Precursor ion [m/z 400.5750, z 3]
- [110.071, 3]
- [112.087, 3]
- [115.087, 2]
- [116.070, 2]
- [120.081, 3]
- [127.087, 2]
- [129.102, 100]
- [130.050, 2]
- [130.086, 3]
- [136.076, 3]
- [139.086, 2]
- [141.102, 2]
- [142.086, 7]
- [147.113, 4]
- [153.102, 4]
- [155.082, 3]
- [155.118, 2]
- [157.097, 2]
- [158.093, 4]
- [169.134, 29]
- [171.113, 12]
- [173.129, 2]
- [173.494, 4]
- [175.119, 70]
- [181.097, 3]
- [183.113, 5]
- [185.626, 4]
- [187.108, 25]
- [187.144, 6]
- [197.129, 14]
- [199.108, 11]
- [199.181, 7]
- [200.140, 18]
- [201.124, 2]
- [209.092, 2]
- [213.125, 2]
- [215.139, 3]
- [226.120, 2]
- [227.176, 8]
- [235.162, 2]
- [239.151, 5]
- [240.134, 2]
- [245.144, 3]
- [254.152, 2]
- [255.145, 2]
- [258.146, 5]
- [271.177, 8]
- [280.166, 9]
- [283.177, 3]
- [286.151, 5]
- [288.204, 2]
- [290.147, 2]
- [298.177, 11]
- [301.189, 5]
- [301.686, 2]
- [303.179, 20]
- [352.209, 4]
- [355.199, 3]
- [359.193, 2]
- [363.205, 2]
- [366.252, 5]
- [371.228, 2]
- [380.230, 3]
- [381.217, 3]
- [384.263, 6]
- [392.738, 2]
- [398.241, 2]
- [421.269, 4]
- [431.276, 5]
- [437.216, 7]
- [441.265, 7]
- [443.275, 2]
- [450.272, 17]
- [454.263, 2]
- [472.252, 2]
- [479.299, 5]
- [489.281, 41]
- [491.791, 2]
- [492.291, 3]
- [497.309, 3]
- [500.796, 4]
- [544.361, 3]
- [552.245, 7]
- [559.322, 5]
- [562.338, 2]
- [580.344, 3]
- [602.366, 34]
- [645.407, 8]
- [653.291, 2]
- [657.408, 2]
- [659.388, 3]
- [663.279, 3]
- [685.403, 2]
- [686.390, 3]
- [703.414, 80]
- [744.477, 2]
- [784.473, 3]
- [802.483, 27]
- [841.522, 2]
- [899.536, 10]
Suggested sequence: AKTPVTLK[Carboxymethyl]QR
Est. probability: 0.75
Next best: none
Observed mass: 1198.703 Da
Interpreted peaks: 703.41 y5, 175.12 y1, 489.28 y3, 602.37 y4, 169.13 internal-PV-CO, 802.48 y6, 303.18 y2, 200.14 b2, 450.27 y7++, 197.13 internal-PV, 171.11 internal-TP-CO, 298.18 internal-TPV, 199.11 internal-TP, 899.54 y7, 280.17 internal-TPV-H2O, 441.27 y7-H2O++, 187.14 internal-TL-CO, 301.19 b3, 183.11 b2-NH3, 479.30 b5-H2O, 286.15 y2-NH3, 500.80 y8++, 352.21 y5++, 158.09 y1-NH3, 580.34 b6-H2O, 381.22 b4-NH3, 181.10 internal-TP-H2O, 215.14 internal-TL, 784.47 y6-H2O, 283.18 b3-H2O, 245.14 y3++, 686.39 y5-NH3, 380.23 b4-H2O, 112.09 immonium R-NH3, 497.31 b5, 492.29 y8-H2O++ M+1, 301.69 y4++, 685.40 y5-H2O, 201.12 internal-VT, 398.24 b4, 491.79 y8-H2O++, 392.74 y6-H2O++, 472.25 y3-NH3, 173.13 internal-VT-CO

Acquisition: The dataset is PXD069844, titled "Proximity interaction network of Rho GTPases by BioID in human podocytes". This one is from Homo sapiens. Sample conditions: material: immortalized podocytes, streptavidin pulldown; treatment: BioID bait Rac1; genotype: nucleotide-free mutant. The enzyme used for digestion was trypsin. The data come from Orbitrap Fusion.